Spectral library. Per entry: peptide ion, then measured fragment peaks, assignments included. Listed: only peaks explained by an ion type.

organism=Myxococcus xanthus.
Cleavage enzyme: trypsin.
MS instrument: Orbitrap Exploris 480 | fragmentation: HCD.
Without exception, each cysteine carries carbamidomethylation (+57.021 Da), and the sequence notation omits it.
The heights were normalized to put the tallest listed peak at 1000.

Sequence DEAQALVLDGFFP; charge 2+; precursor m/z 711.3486
263.140 [972] <y(2)>
286.139 [250] <int LDG>
316.114 [432] <b(3)>
515.211 [586] <b(5)>
628.298 [874] <b(6)>
727.371 [1000] <b(7)>
776.407 [428] <y(7)-H2O>
840.441 [351] <b(8)>
Confidence in the match: 99%

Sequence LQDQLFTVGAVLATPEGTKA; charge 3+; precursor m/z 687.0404
357.179 [148] <b(3)>
376.218 [143] <y(4)>
385.169 [144] <int TPEG>
598.314 [212] <b(5)>
602.312 [794] <y(6)>
703.363 [676] <y(7)>
745.391 [212] <b(6)>
756.395 [161] <y(8)-H2O>
774.399 [1000] <y(8)>
828.423 [202] <b(7)-H2O>
846.433 [238] <b(7)>
869.476 [151] <y(9)-H2O>
887.479 [881] <y(9)>
986.549 [279] <y(10)>
1002.526 [234] <b(9)>
1073.570 [330] <b(10)>
1114.620 [267] <y(12)>
Confidence in the match: 99%